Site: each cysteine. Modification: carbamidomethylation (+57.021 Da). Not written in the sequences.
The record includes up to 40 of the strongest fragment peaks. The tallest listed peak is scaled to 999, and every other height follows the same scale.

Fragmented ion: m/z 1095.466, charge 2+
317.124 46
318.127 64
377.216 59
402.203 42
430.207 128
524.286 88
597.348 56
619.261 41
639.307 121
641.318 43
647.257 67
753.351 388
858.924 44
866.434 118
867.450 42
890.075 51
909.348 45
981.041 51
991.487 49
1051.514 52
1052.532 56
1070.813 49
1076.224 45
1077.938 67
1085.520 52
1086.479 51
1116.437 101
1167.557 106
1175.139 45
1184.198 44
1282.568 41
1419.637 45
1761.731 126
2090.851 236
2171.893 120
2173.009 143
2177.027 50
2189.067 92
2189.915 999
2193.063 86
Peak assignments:
317.12,b3
377.22,y3
430.21,b4
524.29,y4
639.31,y5
647.26,b6
753.35,y6
866.43,y7
909.35,b8
1051.51,y9
1086.48,parent-H2O²⁺
2090.85,y18
2189.92,parent
Best match: VCGLCGN[+0.9840]FDDNAINDFTTR, 0.80
Measured neutral mass: 2188.917 Da

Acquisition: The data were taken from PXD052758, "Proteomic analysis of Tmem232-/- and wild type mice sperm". Sample species: Mus musculus. The sample: material: sperm from caudal epididymis; time: 8 weeks old; multiplexed genotypes: Tmem232 knockout and wild type. The protein sample was treated with trypsin for digestion. MS/MS acquired on timsTOF Pro. These are deconvoluted peaks, so an ion of higher charge, the precursor included, can appear at its 1+ m/z.